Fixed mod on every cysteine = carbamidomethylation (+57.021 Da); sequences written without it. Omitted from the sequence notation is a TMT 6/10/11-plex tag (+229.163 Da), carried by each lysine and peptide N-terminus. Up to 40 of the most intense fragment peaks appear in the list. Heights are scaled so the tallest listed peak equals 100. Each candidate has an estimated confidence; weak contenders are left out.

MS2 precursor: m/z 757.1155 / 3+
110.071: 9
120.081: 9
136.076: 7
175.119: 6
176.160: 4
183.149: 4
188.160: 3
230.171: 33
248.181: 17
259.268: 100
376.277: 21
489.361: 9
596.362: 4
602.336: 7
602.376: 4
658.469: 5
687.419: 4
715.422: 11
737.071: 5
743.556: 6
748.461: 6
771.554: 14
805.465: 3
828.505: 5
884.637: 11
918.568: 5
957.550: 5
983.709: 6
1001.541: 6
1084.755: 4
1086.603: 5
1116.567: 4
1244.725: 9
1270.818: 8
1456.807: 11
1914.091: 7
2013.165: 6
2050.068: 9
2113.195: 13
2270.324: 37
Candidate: GDTVLIQGAGPIGICVLK, 0.90
PTMs: only the fixed ones
Elemental formula: C96[13C]8H179N23[15N]2O28S
Theoretical neutral mass: 2268.3281 Da
Error: -1.5 ppm
Matched intensity: 22%
Backbone bonds with an ion: 7 of 17
From protein: Uncharacterized zinc-type alcohol dehydrogenase-like protein YjmD (yjmD, O35045)
Taxon: Bacillus subtilis
Neutral mass: 2268.325 Da
Stretches of unproven order: G1-V4, Q7-I12, G13-I14, C15-V16
Interpreted peaks: 230.171 is intact tag, 376.277 is y1+, 489.361 is y2+, 602.336 is b4+, 715.422 is b5+, 748.461 is y4+, 828.505 is b6+, 918.568 is y6+

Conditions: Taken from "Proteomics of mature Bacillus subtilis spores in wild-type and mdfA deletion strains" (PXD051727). This sample is of Bacillus subtilis PY79 origin. Sample details: strain: PY79; material: mature spores; extract: high pH reversed-phase peptide fraction; fraction: 6. For digestion, trypsin was used. The mass spectrometer was Orbitrap Fusion.